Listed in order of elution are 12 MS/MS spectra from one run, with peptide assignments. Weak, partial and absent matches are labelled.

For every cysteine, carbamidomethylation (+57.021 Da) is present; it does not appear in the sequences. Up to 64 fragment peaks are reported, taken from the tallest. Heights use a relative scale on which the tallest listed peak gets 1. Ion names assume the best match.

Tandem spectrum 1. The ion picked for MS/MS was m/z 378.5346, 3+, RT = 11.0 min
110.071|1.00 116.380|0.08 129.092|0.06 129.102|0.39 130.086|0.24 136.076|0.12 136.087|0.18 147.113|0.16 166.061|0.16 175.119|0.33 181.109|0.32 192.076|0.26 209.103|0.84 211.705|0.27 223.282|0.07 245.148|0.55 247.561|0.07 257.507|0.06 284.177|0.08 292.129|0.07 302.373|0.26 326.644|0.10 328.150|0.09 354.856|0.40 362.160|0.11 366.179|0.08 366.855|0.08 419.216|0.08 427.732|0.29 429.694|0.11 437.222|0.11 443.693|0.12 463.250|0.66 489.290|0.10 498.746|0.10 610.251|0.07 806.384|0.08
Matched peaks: 175.119 [y1+]; 489.290 [y4+]; 245.148 [y4++]; 427.732 [y7++]; 463.250 [y8++]; 354.856 [y9+++]; 209.103 [b2+]; 419.216 [y7-NH3++]; 181.109 [a2+]; 366.179 [HLD internal]; 110.071 [imm. H]
Putative IDs: {"AHAHLDTGRR": "possible"}

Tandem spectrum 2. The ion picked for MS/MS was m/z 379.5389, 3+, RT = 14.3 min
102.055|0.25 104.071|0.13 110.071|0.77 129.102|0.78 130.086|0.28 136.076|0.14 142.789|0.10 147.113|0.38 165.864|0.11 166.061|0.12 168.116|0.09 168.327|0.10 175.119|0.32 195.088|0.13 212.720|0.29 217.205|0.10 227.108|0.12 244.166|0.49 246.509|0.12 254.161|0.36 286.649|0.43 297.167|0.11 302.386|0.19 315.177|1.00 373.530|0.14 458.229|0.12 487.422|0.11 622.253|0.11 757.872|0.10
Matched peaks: none
Putative IDs: none found

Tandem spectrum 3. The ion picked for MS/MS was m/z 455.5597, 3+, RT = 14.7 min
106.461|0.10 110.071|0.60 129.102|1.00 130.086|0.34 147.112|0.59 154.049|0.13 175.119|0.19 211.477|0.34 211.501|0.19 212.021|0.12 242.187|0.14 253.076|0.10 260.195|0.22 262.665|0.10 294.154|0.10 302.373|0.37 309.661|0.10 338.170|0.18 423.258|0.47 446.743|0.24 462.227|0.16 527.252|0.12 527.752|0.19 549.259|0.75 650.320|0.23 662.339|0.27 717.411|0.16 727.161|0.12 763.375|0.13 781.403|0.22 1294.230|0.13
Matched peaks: none
Putative IDs: no confident match

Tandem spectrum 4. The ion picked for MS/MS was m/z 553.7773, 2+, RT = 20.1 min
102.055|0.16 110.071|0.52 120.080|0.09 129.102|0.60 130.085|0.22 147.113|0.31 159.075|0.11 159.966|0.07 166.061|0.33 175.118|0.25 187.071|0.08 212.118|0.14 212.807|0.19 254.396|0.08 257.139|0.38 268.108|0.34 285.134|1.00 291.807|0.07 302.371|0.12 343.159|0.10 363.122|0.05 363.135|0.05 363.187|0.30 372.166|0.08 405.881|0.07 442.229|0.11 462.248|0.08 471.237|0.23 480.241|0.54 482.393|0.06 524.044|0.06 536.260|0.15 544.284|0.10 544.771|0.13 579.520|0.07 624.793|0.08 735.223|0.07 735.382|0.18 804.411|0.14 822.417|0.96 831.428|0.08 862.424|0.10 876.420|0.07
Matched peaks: 147.113 [y1+]; 363.187 [y3+]; 735.382 [y7+]; 822.417 [y8+]; 480.241 [y9++]; 285.134 [b2+]; 372.166 [b3+]; 129.102 [y1-H2O+]; 130.085 [y1-NH3+]; 804.411 [y8-H2O+]; 471.237 [y9-H2O++]; 257.139 [a2+]; 544.771 [precursor-H2O++]; 102.055 [imm. E]; 110.071 [imm. H]; 120.080 [imm. F]
Putative IDs: {"FHSTTAVSEK": "confident"}
Monoisotopic mass: 1105.5404 Da | Precursor error: -0.3 ppm | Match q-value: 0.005

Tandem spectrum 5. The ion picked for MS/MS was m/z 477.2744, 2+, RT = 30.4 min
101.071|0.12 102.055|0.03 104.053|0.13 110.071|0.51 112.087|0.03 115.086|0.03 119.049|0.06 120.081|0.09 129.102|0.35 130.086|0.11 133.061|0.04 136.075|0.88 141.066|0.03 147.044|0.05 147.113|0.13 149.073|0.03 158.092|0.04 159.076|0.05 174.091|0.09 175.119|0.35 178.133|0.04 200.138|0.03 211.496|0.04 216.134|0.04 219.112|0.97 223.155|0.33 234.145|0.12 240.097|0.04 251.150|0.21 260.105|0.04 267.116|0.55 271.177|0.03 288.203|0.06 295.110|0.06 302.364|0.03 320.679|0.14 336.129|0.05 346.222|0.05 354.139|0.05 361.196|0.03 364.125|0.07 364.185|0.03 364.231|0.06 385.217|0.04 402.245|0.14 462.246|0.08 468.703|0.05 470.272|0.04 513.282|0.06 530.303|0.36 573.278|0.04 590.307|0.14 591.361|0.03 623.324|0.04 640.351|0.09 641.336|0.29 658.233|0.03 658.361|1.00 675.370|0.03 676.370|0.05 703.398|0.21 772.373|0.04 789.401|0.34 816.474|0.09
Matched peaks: 147.113 [y1+]; 234.145 [y2+]; 590.307 [y5+]; 703.398 [y6+]; 816.474 [y7+]; 251.150 [b2+]; 364.231 [b3+]; 591.361 [b5+]; 129.102 [y1-H2O+]; 130.086 [y1-NH3+]; 216.134 [y2-H2O+]; 573.278 [y5-NH3+]; 346.222 [b3-H2O+]; 223.155 [a2+]; 102.055 [imm. E]; 110.071 [imm. H]
Putative IDs: {"HILINESK": "probable"}
Monoisotopic mass: 952.5342 Da | Precursor error: +0.1 ppm | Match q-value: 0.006
Likely co-fragmented peptide: YMQQNIR [z=2] - 175.119 [y1+]; 288.203 [y2+]; 295.110 [b2+]; 402.245 [y3+]; 530.303 [y4+]; 658.361 [y5+]; 789.401 [y6+]

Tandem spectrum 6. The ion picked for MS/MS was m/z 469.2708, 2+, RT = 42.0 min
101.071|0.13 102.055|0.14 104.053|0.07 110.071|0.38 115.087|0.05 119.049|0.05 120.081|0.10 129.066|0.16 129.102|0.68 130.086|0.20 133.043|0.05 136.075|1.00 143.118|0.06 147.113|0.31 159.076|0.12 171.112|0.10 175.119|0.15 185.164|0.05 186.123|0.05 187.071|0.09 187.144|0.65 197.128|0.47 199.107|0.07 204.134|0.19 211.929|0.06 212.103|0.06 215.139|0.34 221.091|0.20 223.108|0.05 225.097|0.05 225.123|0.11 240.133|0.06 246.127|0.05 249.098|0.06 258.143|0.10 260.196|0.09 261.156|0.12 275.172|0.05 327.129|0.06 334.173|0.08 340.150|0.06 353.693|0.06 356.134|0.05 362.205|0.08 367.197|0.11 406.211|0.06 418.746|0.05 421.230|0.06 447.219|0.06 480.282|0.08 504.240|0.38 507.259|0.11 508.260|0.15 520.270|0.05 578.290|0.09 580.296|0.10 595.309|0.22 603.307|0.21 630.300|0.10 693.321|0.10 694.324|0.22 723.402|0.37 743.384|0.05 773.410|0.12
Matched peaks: 147.113 [y1+]; 204.134 [y2+]; 367.197 [y3+]; 480.282 [y4+]; 595.309 [y5+]; 723.402 [y6+]; 362.205 [y6++]; 418.746 [y7++]; 215.139 [b2+]; 129.102 [y1-H2O+]; 130.086 [y1-NH3+]; 186.123 [y2-H2O+]; 353.693 [y6-NH3++]; 197.128 [b2-H2O+]; 773.410 [b7-H2O+]; 187.144 [a2+]; 520.270 [KDLY internal]; 136.075 [imm. Y]
Putative IDs: {"TLKDLYGK": "confident"}
Monoisotopic mass: 936.5280 Da | Precursor error: -1.0 ppm | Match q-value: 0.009
Likely co-fragmented peptide: YGLVGGEGGK [z=2] - 221.091 [b2+]; 261.156 [y3+]; 334.173 [b3+]; 447.219 [y5+]; 504.240 [y6+]; 603.307 [y7+]

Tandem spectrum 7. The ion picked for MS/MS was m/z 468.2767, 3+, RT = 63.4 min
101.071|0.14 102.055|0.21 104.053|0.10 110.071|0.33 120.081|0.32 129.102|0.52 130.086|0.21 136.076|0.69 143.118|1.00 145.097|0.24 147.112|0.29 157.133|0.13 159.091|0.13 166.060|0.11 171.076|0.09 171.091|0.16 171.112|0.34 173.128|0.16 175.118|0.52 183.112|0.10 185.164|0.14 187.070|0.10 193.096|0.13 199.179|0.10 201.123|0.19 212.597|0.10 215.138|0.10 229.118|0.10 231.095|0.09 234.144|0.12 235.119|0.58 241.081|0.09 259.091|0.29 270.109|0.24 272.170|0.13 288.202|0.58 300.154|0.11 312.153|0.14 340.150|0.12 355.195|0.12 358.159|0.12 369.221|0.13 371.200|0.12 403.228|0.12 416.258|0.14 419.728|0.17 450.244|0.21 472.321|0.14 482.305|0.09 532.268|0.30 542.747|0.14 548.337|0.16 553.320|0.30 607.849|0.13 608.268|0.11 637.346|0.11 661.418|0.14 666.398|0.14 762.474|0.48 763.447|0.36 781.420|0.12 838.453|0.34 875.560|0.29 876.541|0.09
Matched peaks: 147.112 [y1+]; 548.337 [y5+]; 661.418 [y6+]; 762.474 [y7+]; 875.560 [y8+]; 666.398 [y12++]; 171.112 [b2+]; 300.154 [b3+]; 129.102 [y1-H2O+]; 130.086 [y1-NH3+]; 607.849 [y11-H2O++]; 143.118 [a2+]; 340.150 [VEE-H2O internal]; 358.159 [VEE internal]; 102.055 [imm. E]
Putative IDs: {"AVEEVITISKSVK": "probable"}
Monoisotopic mass: 1401.8079 Da | Precursor error: +0.3 ppm | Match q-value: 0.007

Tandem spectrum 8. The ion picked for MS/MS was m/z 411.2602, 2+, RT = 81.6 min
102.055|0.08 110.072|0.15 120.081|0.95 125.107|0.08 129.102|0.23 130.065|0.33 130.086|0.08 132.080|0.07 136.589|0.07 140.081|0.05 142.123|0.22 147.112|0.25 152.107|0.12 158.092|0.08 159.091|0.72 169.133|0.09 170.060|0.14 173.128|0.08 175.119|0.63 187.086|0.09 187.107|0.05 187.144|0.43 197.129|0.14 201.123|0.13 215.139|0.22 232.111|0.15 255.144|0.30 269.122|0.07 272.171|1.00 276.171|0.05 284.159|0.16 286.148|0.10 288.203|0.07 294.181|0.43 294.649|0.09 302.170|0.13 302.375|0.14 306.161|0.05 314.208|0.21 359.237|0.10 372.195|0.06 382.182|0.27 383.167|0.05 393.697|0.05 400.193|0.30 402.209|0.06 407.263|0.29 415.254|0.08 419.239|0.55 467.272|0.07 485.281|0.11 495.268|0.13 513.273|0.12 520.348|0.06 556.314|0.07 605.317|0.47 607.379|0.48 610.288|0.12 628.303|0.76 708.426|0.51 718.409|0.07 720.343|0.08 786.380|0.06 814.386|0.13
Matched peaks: 147.112 [y1+]; 294.181 [y2+]; 407.263 [y3+]; 520.348 [y4+]; 607.379 [y5+]; 708.426 [y6+]; 215.139 [b2+]; 302.170 [b3+]; 415.254 [b4+]; 129.102 [y1-H2O+]; 130.086 [y1-NH3+]; 276.171 [y2-H2O+]; 197.129 [b2-H2O+]; 284.159 [b3-H2O+]; 187.144 [a2+]; 314.208 [SIL internal]; 120.081 [imm. F]
Putative IDs: {"LTSILFK": "probable"}
Monoisotopic mass: 820.5058 Da | Precursor error: +0.0 ppm | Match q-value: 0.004

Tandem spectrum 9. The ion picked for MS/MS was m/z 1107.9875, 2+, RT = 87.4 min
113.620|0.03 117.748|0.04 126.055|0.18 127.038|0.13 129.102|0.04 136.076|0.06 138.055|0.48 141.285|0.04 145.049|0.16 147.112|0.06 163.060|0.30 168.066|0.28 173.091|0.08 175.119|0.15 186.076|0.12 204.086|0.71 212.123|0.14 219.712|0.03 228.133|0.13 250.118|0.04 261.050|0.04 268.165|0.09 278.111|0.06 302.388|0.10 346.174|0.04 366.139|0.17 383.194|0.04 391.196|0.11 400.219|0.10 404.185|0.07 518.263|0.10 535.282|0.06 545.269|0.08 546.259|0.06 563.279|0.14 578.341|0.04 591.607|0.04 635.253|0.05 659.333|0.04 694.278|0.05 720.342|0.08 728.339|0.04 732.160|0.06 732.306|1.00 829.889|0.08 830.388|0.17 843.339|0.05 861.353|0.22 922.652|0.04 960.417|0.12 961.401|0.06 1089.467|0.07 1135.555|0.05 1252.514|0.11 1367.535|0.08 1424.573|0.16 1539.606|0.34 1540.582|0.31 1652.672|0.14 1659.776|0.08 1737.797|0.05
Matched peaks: none
Putative IDs: no reliable match

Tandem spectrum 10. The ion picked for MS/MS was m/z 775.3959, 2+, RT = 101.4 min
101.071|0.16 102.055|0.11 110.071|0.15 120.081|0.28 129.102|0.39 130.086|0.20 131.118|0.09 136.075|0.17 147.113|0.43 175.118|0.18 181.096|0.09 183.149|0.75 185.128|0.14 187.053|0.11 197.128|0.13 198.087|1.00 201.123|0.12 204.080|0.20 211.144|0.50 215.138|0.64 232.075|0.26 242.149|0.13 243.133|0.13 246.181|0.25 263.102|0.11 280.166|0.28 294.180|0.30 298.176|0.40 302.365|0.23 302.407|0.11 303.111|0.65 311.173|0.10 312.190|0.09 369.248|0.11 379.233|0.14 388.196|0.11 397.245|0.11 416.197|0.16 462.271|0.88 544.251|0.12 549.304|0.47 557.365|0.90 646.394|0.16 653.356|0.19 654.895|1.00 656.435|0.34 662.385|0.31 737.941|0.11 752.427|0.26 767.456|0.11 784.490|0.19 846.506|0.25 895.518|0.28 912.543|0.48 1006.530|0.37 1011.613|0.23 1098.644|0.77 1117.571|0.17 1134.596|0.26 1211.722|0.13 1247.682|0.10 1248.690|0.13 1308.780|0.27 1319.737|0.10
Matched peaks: none
Putative IDs: unidentified

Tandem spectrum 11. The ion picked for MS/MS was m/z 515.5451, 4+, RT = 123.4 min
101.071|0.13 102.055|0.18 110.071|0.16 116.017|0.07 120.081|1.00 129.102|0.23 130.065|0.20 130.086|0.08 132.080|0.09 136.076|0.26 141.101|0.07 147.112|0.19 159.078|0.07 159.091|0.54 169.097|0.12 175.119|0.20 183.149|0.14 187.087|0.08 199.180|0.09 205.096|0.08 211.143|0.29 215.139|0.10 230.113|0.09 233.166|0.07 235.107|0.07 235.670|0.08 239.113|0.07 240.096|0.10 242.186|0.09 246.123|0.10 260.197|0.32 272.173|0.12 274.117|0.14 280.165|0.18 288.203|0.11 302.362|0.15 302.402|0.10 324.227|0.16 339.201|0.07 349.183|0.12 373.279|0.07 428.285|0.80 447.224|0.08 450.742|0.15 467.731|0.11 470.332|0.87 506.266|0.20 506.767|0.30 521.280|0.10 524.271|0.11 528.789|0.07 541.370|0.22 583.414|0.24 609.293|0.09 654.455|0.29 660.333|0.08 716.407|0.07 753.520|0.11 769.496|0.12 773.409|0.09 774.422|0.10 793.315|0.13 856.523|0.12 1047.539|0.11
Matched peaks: none
Putative IDs: unknown

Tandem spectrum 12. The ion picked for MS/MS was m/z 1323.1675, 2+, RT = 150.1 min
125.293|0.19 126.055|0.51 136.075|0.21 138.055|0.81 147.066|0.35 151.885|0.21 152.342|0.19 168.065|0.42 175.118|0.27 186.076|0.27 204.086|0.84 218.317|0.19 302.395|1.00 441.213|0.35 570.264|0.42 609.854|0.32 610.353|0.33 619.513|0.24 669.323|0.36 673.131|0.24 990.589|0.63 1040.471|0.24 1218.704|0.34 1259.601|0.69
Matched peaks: none
Putative IDs: unidentified

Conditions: The study's record names Mus musculus and Rattus norvegicus. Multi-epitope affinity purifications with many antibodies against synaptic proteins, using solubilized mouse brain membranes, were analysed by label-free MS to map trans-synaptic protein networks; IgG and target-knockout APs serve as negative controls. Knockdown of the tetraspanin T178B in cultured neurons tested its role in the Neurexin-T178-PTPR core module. The proteins underwent trypsin digestion. The technique used to fragment the peptides was HCD.